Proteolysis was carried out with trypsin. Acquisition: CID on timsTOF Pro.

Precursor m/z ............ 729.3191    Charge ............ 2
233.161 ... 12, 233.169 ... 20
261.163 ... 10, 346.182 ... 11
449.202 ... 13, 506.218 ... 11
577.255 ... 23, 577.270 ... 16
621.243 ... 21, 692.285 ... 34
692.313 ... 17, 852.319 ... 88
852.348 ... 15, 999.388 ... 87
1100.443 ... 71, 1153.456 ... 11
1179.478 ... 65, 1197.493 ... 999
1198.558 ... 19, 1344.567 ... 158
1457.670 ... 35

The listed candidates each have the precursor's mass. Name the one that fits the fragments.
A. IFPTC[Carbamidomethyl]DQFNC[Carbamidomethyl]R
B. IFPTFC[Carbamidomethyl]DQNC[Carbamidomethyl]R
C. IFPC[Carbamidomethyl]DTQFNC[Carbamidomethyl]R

B, IFPTFC[Carbamidomethyl]DQNC[Carbamidomethyl]R. Matched b and y fragment ions: 5 for A, 8 for B and 4 for C.

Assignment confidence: confident, 99%
Ions assigned:
- a2, 233.169
- b2, 261.163
- internal FPT, 346.182
- y3, 449.202
- y4, 577.255
- internal PTFC[Carbamidomethyl]D, 621.243
- y5, 692.285
- y6, 852.319
- y7, 999.388
- y8, 1100.443
- y9-18, 1179.478
- y9, 1197.493
- y10, 1344.567